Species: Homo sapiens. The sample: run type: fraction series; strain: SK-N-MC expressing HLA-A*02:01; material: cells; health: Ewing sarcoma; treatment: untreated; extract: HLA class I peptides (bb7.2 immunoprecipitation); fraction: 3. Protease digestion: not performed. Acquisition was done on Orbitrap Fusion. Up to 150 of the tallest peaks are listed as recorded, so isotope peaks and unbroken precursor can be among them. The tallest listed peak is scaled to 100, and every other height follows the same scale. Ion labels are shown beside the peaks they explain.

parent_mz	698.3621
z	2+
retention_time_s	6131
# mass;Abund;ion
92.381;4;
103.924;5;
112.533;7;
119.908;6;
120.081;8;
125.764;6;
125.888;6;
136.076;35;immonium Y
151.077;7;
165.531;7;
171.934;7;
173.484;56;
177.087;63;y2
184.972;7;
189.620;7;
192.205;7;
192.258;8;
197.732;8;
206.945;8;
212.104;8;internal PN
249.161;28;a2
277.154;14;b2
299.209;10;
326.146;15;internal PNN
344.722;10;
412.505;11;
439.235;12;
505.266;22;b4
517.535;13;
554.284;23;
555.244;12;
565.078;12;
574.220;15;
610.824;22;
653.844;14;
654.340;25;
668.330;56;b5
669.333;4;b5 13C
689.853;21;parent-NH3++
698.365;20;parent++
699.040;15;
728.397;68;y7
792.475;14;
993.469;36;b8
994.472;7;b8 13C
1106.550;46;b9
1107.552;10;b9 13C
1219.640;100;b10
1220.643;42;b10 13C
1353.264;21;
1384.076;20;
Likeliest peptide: YLLDYPNNLLSA (almost certain, 99%)
Monoisotopic mass: 1394.7082 Da | Mass error: +1.0 ppm | Matched intensity: 59% | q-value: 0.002 | Taxon: Homo sapiens | Residues the ladder does not order: Y1-L2, L3-D4, P6-N8, S11-A12